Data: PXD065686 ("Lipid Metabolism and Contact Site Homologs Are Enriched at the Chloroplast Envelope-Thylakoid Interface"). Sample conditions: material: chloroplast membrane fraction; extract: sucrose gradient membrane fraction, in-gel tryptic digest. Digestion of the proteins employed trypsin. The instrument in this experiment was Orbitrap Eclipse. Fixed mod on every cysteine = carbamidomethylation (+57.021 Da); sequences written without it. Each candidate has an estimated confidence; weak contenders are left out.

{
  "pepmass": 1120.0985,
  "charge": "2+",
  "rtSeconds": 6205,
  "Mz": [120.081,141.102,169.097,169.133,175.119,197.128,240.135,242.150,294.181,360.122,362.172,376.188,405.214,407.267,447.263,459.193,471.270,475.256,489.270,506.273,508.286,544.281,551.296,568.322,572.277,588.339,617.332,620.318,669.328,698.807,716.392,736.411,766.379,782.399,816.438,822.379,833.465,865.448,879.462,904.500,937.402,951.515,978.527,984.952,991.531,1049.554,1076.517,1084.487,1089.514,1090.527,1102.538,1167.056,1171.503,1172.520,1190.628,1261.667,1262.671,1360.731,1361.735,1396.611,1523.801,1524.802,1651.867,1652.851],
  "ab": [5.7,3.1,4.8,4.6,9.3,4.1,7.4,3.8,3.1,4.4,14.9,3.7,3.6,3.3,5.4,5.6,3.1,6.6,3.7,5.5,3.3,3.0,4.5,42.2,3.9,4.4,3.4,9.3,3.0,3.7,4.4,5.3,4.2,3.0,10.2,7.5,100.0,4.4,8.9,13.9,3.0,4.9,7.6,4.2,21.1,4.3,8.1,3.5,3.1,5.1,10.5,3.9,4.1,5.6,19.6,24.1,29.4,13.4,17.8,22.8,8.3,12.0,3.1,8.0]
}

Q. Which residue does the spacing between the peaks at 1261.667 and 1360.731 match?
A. They sit 99.064 apart, and that matches valine (V) (residue mass 99.068).

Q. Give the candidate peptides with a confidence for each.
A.
* VFDILQYVAAQSAPPAPPAQR | 0.99

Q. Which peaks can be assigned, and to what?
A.
y1	175.119
y4	471.270
y5	568.322
y7	736.411
y8	833.465
y9	904.500
y10	991.531
y12	1190.628
y13	1261.667
y14	1360.731
y15	1523.801
y16	1651.867
b3	362.172
b4	475.256
b5	588.339
b6	716.392
b7	879.462
b8	978.527
b9	1049.554
y5-NH3	551.296
y8-NH3	816.438
a4	447.263
int. AP-CO	141.102
int. AP	169.097
int. LQ	242.150
int. FDI	376.188
int. LQY	405.214
int. FDIL	489.270
Imm-F	120.081
y13 isotope	1262.671
y14 isotope	1361.735
y15 isotope	1524.802

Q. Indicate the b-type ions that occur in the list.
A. b3, b4, b5, b6, b7, b8 and b9.

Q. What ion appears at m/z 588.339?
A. You are looking at b5 at m/z 588.339, which corresponds to the first 5 residues (VFDIL), charge 1+.